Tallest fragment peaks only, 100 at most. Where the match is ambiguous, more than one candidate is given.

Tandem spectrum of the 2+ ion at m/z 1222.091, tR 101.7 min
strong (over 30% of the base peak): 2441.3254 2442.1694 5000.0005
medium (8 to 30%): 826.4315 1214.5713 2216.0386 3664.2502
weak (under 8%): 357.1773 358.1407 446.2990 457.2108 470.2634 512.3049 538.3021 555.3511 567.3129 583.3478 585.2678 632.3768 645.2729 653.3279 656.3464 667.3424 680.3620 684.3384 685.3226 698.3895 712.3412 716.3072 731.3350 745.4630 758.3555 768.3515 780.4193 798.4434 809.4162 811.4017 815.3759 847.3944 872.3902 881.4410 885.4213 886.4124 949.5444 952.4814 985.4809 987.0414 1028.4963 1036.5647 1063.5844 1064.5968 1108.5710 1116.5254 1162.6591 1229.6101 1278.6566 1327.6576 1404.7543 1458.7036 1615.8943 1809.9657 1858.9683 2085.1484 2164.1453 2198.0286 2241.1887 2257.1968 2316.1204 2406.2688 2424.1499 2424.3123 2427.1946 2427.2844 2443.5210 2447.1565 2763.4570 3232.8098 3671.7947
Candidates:
- AGVPMEVMGLMLGEFIDDYTVR [99%]
Modified residues: none
Molecular formula: C108H171N25O33S3
Explained intensity: 18%
Cleavages seen: 13 of 21
Precursor neutral mass: 2442.167 Da
Matched peaks: 2216.0386 is y19, 1214.5713 is y10, 684.3384 is b7, 985.4809 is b10, 1028.4963 is y8, 585.2678 is b6, 1229.6101 is b12, 815.3759 is b8, 538.3021 is y4, 768.3515 is y6, 1116.5254 is b11, 1327.6576 is y11, 653.3279 is y5, 1458.7036 is y12, 656.3464 is a7, 881.4410 is y7, 872.3902 is b9, 2198.0286 is y19-H2O

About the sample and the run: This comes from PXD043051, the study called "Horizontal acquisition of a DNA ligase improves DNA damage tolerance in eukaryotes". Derived from Adineta vaga. Recorded for this sample: material: whole animal soluble protein extract. Proteins were digested with trypsin. The experiment used timsTOF Pro as its mass spectrometer.